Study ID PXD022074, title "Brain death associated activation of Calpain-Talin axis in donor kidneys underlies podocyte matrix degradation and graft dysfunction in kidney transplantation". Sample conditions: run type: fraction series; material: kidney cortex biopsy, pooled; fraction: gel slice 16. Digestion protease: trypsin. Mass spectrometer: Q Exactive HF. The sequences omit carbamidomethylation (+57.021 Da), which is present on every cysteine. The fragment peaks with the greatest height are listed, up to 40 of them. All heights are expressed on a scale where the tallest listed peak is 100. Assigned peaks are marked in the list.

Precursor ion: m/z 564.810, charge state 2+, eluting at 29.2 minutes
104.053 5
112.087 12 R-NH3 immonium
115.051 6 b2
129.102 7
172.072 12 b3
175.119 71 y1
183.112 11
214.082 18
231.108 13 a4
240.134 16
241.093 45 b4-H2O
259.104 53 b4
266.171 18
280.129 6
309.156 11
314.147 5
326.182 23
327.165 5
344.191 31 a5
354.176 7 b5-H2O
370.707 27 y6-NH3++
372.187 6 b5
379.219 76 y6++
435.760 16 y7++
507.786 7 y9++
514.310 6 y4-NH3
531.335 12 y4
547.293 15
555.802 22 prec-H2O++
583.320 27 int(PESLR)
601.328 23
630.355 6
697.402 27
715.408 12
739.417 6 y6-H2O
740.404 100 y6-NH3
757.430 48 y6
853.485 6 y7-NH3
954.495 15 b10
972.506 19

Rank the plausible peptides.
GGGSLPESLRR
How sure: confident
Could also be: none found